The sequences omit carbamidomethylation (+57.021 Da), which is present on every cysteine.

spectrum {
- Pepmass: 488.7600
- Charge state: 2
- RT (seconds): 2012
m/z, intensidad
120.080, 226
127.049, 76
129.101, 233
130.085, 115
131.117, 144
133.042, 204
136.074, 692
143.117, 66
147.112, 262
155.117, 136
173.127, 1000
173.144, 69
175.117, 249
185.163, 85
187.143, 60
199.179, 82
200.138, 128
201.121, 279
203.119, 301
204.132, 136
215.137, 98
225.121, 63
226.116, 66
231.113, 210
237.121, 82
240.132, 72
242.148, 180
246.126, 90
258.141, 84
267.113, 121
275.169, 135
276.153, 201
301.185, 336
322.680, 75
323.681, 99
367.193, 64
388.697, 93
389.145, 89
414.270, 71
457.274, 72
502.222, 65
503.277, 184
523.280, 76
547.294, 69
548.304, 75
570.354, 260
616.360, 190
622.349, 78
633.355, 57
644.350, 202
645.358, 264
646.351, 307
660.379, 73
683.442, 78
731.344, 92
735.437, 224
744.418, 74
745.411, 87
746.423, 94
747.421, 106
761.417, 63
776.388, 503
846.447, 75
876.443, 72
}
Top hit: SLCLDLAGK (confident, 99%)
PTMs: only the fixed ones
Precursor mass error: -0.5 ppm
Backbone bonds with an ion: 6 of 8
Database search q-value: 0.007
Measured neutral mass: 975.505 Da
Order not fixed by the main ion series: S1-L2, D5-L6
Ions assigned:
129.101: y1-H2O
130.085: y1-NH3
133.042: C(cam) immonium
147.112: y1
173.127: a2
201.121: b2
204.132: y2
242.148: internal LAG
258.141: y3-NH3
275.169: y3
388.697: y7^2+
389.145: internal CLD
503.277: y5
616.360: y6
776.388: y7

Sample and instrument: Proteins were digested with trypsin. Spectra were recorded on Orbitrap Exploris 480 using HCD fragmentation.